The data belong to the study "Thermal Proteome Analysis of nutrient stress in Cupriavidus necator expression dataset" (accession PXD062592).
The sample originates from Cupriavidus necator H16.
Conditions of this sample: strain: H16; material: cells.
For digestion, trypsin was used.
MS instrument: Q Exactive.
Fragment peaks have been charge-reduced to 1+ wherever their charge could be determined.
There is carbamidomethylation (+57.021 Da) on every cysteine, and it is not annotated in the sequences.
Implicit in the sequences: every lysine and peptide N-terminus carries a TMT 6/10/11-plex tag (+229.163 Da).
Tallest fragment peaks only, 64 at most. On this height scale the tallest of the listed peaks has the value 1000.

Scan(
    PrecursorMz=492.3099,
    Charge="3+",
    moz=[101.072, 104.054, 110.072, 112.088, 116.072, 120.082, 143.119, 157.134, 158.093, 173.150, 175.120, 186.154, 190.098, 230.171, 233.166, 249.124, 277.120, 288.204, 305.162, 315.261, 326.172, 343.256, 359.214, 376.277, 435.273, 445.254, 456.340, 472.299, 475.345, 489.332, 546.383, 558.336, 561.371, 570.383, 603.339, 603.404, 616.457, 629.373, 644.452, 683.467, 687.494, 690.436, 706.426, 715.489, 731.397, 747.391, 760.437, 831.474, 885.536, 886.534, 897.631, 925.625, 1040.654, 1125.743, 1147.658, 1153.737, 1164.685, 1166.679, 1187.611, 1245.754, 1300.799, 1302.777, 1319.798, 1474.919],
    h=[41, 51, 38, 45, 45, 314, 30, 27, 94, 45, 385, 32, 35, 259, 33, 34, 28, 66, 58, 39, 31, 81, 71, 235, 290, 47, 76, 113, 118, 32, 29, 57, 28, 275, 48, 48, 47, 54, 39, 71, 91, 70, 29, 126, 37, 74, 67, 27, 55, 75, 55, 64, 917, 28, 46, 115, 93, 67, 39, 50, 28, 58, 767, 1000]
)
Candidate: GKAPLDLFR
Match confidence: firm, 99%
PTMs: only the fixed ones
Calculated monoisotopic mass: 1473.9073 Da
Precursor error: +0.4 ppm
Cleavages seen: 6 of 8
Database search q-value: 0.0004
Source protein: Lrp/AsnC family transcriptional regulator (H16_A3530, Q0K5Y2)
Organism: Cupriavidus necator
Neutral mass: 1473.908 Da
Order taken from the database: G1-K2, P4-L5
Peaks accounted for: 112.088: imm(R-NH3) | 120.082: imm(F) | 158.093: y1-NH3 | 175.120: y1 | 230.171: whole tag | 305.162: y2-NH3 | 326.172: PLD internal | 435.273: y3 | 616.457: a2 | 644.452: b2 | 687.494: a3 | 715.489: b3 | 760.437: y6 | 831.474: y7 | 897.631: a5 | 925.625: b5 | 1040.654: b6 | 1125.743: a7 | 1153.737: b7 | 1300.799: b8 | 1474.919: p